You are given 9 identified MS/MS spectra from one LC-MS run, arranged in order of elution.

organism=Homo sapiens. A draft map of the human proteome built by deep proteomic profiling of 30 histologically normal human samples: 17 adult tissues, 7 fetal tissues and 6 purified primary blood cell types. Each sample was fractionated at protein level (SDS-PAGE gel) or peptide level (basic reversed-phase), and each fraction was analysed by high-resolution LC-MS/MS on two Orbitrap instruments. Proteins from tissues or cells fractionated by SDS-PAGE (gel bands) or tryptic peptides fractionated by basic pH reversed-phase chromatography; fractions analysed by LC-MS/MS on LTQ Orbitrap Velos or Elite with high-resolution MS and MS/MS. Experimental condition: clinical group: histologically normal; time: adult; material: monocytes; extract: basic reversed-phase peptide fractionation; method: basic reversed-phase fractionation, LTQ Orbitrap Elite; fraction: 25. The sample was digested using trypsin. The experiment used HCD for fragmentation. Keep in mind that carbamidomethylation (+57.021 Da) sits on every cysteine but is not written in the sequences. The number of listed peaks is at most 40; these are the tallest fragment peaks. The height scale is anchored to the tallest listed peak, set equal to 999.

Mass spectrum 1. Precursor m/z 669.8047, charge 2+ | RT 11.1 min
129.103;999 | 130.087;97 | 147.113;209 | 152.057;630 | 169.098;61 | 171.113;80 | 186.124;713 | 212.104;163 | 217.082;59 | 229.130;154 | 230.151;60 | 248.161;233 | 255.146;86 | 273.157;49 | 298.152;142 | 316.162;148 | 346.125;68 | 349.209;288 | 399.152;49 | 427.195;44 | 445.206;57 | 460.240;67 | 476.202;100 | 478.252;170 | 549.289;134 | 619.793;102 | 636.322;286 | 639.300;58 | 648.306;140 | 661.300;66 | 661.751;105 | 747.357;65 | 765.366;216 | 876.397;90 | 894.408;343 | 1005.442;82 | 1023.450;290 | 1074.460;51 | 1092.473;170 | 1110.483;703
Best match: (+43.01)-GKSEEESAETTK, probability 0.99
Calculated mass: 1337.5947 Da; Source protein: ATP-dependent RNA helicase DDX18 (DDX18, Q9NVP1); Precursor neutral mass: 1337.595 Da; Order not fixed by the main ion series: none
Labelled peaks: y(1)-H2O (129.103); y(1)-NH3 (130.087); y(1) (147.113); b(2)-NH3 (212.104); SE internal (217.082); b(2) (229.130); y(2)-H2O (230.151); y(2) (248.161); b(3)-H2O (298.152); b(3) (316.162); SEE internal (346.125); y(3) (349.209); b(4)-H2O (427.195); b(4) (445.206); y(4)-H2O (460.240); y(4) (478.252); y(5) (549.289); y(11)(2+) (619.793); y(6) (636.322); y(7)-H2O (747.357); y(7) (765.366); y(8)-H2O (876.397); y(8) (894.408); y(9)-H2O (1005.442); y(9) (1023.450); y(10)-H2O (1092.473); y(10) (1110.483)

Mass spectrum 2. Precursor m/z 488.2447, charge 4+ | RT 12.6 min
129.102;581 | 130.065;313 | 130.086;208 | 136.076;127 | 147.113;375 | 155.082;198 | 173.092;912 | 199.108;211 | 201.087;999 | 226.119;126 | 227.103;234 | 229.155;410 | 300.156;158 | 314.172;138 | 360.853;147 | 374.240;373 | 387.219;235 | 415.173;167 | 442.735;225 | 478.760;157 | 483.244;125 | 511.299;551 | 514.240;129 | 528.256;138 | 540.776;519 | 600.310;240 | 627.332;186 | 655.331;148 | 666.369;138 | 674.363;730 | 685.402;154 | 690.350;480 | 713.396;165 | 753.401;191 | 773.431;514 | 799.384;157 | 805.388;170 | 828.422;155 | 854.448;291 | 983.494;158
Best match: SQRPWSGAPETSHRPEK, probability 0.99
Calculated mass: 1948.9504 Da; Source protein: Arf-GAP with Rho-GAP domain, ANK repeat and PH domain-containing protein 1 (ARAP1, Q96P48); Precursor neutral mass: 1948.950 Da; Order not fixed by the main ion series: S1-W5, S6-G7, H13-E16
Labelled peaks: y(1)-H2O (129.102); y(1)-NH3 (130.086); y(1) (147.113); GAP internal (226.119); y(9)(3+) (360.853); y(8)-H2O(2+) (483.244); y(4)-H2O (511.299); y(9)(2+) (540.776); b(5) (655.331); y(5) (666.369); y(6) (753.401); b(7) (799.384); y(7) (854.448); y(8) (983.494)

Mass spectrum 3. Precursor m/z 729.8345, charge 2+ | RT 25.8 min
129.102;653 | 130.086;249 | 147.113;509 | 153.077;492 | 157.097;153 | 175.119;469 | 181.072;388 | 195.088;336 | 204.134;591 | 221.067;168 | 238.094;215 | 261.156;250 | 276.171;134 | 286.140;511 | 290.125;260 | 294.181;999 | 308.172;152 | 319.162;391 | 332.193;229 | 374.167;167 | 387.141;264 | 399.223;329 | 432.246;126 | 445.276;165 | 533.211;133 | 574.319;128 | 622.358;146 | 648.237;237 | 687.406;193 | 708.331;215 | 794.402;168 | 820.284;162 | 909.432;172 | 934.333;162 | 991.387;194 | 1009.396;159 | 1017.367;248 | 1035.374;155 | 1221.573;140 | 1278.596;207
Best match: (+43.01)-HGPSQDGDNTIFK, probability 0.99
Calculated mass: 1457.6535 Da; Source protein: Interferon regulatory factor 5 (IRF5, Q13568); Precursor neutral mass: 1457.654 Da; Order not fixed by the main ion series: P3-Q5, G7-D8, N9-I11
Labelled peaks: y(1)-H2O (129.102); y(1)-NH3 (130.086); y(1) (147.113); a(1) (153.077); b(1) (181.072); b(2) (238.094); y(2)-H2O (276.171); y(2) (294.181); b(5)-NH3 (533.211); y(5) (622.358); b(6)-NH3 (648.237); y(7) (794.402); b(8)-NH3 (820.284); y(8) (909.432); b(9)-NH3 (934.333); b(10)-NH3 (1035.374); y(11) (1221.573); y(12) (1278.596)

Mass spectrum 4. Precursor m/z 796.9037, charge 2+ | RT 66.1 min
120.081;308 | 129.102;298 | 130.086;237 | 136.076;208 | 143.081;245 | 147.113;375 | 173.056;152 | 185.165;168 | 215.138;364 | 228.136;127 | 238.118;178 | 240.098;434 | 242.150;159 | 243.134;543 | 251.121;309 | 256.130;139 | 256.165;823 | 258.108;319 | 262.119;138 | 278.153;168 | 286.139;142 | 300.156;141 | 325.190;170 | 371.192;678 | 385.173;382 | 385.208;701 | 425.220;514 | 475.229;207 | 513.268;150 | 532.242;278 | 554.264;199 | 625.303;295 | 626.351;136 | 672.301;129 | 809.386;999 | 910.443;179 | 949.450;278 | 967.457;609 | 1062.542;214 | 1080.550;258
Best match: (+43.01)-VIEQLGTPSAEFMK, probability 0.99
Calculated mass: 1591.7916 Da; Source protein: Mitogen-activated protein kinase 9 (MAPK9, P45984); Precursor neutral mass: 1591.793 Da; Order not fixed by the main ion series: G6-T7, P8-S9
Labelled peaks: imm(F) (120.081); y(1)-H2O (129.102); y(1)-NH3 (130.086); b(1) (143.081); y(1) (147.113); IE-CO internal (215.138); GTP-H2O internal (238.118); EQ-H2O internal (240.098); QL internal (242.150); IE internal (243.134); GTP internal (256.130); b(2) (256.165); EQ internal (258.108); y(2) (278.153); TPS internal (286.139); IEQ internal (371.192); PSAE internal (385.173); b(3) (385.208); y(3) (425.220); y(9)-H2O(2+) (475.229); b(4) (513.268); PSAEF internal (532.242); y(4) (554.264); y(5) (625.303); b(5) (626.351); y(7) (809.386); y(9)-H2O (949.450); y(9) (967.457)

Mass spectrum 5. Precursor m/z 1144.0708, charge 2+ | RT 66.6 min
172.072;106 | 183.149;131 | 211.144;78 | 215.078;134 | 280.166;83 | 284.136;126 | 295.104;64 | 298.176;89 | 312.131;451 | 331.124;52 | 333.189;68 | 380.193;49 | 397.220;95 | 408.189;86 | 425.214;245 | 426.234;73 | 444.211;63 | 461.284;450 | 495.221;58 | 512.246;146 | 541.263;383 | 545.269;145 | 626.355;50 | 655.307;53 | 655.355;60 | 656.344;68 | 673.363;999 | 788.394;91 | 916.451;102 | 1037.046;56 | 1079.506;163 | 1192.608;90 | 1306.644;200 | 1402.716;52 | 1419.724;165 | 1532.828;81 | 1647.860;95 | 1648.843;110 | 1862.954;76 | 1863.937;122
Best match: (+43.01)-GNPLSQDILNLYQDPDGTRK, probability 0.99
Calculated mass: 2286.1240 Da; Source protein: CCR4-NOT transcription complex subunit 6-like (CNOT6L, Q96LI5); Precursor neutral mass: 2286.127 Da; Order not fixed by the main ion series: G1-N2, P15-D16, G17-K20
Labelled peaks: PL-CO internal (183.149); PL internal (211.144); b(2) (215.078); PLS-H2O internal (280.166); a(3) (284.136); b(3)-NH3 (295.104); PLS internal (298.176); b(3) (312.131); SQD internal (331.124); a(4) (397.220); b(4)-NH3 (408.189); b(4) (425.214); PLSQ internal (426.234); LSQD internal (444.211); y(4) (461.284); b(5)-NH3 (495.221); b(5) (512.246); PLSQD internal (541.263); y(6)-H2O (655.355); y(6)-NH3 (656.344); y(6) (673.363); y(7) (788.394); y(8) (916.451); y(18)(2+) (1037.046); y(9) (1079.506); y(10) (1192.608); y(11) (1306.644); y(12)-NH3 (1402.716); y(12) (1419.724); y(13) (1532.828); y(14) (1647.860); y(16) (1862.954)

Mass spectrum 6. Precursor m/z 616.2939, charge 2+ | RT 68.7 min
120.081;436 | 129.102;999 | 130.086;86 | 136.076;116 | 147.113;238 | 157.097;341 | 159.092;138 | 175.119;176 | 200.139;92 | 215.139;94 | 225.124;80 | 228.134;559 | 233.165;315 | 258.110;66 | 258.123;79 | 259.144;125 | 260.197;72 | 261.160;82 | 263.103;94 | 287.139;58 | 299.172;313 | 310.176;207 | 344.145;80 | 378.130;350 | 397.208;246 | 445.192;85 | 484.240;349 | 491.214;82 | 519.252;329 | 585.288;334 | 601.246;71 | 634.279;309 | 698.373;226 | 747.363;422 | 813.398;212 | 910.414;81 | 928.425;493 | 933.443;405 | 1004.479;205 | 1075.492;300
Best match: (+43.01)-LFDDLTSSYK, probability 0.99
Calculated mass: 1230.5768 Da; Source protein: Serine/threonine-protein phosphatase 2A 56 kDa regulatory subunit alpha isoform (PPP2R5A, Q15172); Precursor neutral mass: 1230.573 Da; Order not fixed by the main ion series: none
Labelled peaks: imm(F) (120.081); a(1) (129.102); y(1)-NH3 (130.086); imm(Y) (136.076); y(1) (147.113); b(1) (157.097); LT internal (215.139); FD internal (263.103); y(2) (310.176); DDL internal (344.145); FDD internal (378.130); y(3) (397.208); DDLT internal (445.192); y(4) (484.240); FDDL internal (491.214); y(5) (585.288); y(6) (698.373); y(7) (813.398); y(8)-H2O (910.414); y(8) (928.425); y(9) (1075.492)

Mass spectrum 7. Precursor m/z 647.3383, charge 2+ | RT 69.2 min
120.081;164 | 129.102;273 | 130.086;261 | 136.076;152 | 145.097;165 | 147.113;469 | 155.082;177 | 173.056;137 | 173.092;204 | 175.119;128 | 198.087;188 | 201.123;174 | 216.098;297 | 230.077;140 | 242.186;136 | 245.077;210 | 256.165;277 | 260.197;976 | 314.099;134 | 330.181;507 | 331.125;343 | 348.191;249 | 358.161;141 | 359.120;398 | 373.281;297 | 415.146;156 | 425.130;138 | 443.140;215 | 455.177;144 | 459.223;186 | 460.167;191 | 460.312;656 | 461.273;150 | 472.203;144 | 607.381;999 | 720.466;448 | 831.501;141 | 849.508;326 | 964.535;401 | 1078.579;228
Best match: (+43.01)-ATNDEIFSILK, probability 0.99
Calculated mass: 1292.6612 Da; Source protein: Nuclear cap-binding protein subunit 1 (NCBP1, Q09161); Precursor neutral mass: 1292.662 Da; Order not fixed by the main ion series: A1-T2
Labelled peaks: imm(F) (120.081); y(1)-H2O (129.102); y(1)-NH3 (130.086); y(1) (147.113); b(2)-H2O (198.087); SI internal (201.123); b(2) (216.098); ND internal (230.077); y(2)-H2O (242.186); DE internal (245.077); y(2) (260.197); IFS-H2O internal (330.181); TND internal (331.125); IFS internal (348.191); DEI internal (358.161); NDE internal (359.120); y(3) (373.281); TNDE internal (460.167); y(4) (460.312); IFSI internal (461.273); NDEI internal (472.203); y(5) (607.381); y(6) (720.466); y(7)-H2O (831.501); y(7) (849.508); y(8) (964.535); y(9) (1078.579)

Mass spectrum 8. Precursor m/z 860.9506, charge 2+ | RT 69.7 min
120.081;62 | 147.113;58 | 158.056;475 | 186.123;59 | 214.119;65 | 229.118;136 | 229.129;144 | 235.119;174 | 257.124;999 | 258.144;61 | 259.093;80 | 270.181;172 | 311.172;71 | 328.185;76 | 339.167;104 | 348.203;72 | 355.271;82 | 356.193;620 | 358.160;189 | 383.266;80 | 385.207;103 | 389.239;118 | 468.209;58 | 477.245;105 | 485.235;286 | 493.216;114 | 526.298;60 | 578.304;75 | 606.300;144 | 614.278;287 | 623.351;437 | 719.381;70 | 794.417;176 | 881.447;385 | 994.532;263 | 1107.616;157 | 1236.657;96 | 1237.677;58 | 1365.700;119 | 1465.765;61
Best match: (+43.01)-NVVEELLSGNPHIEK, probability 0.99
Calculated mass: 1719.8792 Da; Source protein: Calcineurin B homologous protein 3 (TESC, Q96BS2); Precursor neutral mass: 1719.887 Da; Order not fixed by the main ion series: G9-N10, I13-E14
Labelled peaks: y(1) (147.113); b(1) (158.056); VE internal (229.118); a(2) (229.129); PH internal (235.119); b(2) (257.124); y(2)-H2O (258.144); EE internal (259.093); VVE internal (328.185); b(3)-NH3 (339.167); PHI internal (348.203); b(3) (356.193); VEE internal (358.160); y(3) (389.239); b(4)-NH3 (468.209); PHIE internal (477.245); b(4) (485.235); y(4) (526.298); b(5) (614.278); y(5) (623.351); y(6)-H2O (719.381); y(7) (794.417); y(8) (881.447); y(9) (994.532); y(10) (1107.616); y(11) (1236.657); y(12) (1365.700)

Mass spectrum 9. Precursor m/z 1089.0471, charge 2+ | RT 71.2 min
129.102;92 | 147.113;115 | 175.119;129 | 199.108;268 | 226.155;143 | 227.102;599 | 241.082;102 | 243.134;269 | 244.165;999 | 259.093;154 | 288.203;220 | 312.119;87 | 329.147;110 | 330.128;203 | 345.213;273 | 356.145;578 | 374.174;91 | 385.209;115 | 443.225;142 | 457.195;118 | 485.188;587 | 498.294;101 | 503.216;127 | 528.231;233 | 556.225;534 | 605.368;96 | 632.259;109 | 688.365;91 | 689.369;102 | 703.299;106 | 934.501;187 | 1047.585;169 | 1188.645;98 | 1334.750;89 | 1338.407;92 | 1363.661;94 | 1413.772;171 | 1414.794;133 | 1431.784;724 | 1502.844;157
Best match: (+43.01)-FPEEEAPSTVLSQNLFTPK, probability 0.99
Calculated mass: 2176.0688 Da; Source protein: Dolichyl-diphosphooligosaccharide--protein glycosyltransferase subunit 2 (RPN2, P04844); Precursor neutral mass: 2176.080 Da; Order not fixed by the main ion series: F1-A6, P7-V10, S12-N14, L15-F16
Labelled peaks: y(1)-H2O (129.102); y(1) (147.113); y(2)-H2O (226.155); y(2) (244.165); EEA-H2O internal (312.119); EEA internal (330.128); y(3) (345.213); PEE internal (356.145); PSTV internal (385.209); LSQN internal (443.225); PEEE internal (485.188); PSTVL internal (498.294); PEEEA internal (556.225); y(5) (605.368); y(8) (934.501); y(9) (1047.585); y(13)-H2O (1413.772); y(13) (1431.784)